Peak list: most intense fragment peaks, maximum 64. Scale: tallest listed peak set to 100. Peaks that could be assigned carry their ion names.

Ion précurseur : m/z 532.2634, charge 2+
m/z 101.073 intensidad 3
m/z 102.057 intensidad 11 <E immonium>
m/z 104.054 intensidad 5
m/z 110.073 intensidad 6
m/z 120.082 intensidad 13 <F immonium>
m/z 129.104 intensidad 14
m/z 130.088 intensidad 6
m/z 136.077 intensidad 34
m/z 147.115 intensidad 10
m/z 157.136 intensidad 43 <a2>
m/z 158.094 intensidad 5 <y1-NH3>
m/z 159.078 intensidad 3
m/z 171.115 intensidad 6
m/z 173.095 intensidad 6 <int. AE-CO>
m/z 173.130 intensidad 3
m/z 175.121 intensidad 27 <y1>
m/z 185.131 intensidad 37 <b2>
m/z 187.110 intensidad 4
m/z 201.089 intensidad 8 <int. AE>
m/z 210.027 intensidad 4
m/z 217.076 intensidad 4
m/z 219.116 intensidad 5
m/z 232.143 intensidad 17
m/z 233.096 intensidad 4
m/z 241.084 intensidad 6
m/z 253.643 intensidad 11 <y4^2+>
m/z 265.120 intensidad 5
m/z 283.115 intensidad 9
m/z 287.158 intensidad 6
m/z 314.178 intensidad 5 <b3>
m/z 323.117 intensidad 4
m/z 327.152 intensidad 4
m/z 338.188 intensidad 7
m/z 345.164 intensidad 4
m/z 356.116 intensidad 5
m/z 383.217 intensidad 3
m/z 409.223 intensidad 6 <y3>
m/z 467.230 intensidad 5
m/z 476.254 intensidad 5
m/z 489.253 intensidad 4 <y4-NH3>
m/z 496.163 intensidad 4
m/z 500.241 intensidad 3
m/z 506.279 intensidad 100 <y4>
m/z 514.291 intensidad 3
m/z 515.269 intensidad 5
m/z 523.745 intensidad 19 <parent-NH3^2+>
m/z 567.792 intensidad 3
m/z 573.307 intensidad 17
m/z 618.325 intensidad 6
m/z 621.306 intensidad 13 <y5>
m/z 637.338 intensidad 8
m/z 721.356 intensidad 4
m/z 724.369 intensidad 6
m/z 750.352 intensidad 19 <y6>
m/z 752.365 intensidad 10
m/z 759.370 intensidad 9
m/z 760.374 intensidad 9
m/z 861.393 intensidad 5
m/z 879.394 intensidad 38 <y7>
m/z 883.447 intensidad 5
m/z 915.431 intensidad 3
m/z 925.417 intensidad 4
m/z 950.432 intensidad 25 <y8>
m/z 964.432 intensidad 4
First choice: LAEEDPSFR [firm, 99%]
Modified residues: none
Explained intensity: 56%
Order not fixed by the main ion series: S7-F8

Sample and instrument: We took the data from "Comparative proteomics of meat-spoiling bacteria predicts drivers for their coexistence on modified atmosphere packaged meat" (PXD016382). Conditions of this sample: material: bacterial cells; medium: meat simulation medium; time: exponential growth phase. Digestion of the proteins employed trypsin. Setup: Q Exactive HF-X, HCD.